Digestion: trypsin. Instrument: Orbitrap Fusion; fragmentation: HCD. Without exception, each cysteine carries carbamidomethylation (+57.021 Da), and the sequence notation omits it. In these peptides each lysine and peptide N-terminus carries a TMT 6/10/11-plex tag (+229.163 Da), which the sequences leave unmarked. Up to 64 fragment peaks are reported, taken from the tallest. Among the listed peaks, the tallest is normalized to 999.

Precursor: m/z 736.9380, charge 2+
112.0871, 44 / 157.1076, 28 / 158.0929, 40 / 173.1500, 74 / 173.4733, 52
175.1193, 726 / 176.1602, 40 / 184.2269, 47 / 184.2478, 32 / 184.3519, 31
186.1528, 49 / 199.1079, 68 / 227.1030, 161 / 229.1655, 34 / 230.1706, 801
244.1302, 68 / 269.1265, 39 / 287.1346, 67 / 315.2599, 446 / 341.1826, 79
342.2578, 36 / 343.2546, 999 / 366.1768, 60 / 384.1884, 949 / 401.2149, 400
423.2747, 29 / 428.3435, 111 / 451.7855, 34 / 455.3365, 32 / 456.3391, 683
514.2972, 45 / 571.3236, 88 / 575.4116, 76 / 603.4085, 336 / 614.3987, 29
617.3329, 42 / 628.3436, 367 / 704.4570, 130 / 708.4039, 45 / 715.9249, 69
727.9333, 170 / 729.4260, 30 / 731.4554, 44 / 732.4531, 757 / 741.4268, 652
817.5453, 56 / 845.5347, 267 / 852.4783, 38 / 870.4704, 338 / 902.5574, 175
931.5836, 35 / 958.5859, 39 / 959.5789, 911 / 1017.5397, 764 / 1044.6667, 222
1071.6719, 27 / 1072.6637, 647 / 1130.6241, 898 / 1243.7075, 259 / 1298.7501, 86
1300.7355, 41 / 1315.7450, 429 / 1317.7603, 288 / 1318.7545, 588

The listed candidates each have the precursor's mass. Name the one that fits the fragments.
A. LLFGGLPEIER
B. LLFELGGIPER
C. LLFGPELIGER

B, that is, LLFELGGIPER.

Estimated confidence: 99%
Annotation:
112.0871 → imm. R-NH3
157.1076 → y1-H2O
158.0929 → y1-NH3
175.1193 → y1
199.1079 → PE-CO internal
227.1030 → PE internal
230.1706 → cleaved tag
287.1346 → y2-NH3
315.2599 → a1
343.2546 → b1
384.1884 → y3-NH3
401.2149 → y3
428.3435 → a2
456.3391 → b2
514.2972 → y4
571.3236 → y5
575.4116 → a3
603.4085 → b3
628.3436 → y6
704.4570 → a4
727.9333 → prec-H2O²⁺
732.4531 → b4
741.4268 → y7
817.5453 → a5
845.5347 → b5
870.4704 → y8
902.5574 → b6
931.5836 → a7
959.5789 → b7
1017.5397 → y9
1044.6667 → a8
1072.6637 → b8
1130.6241 → y10
1298.7501 → b10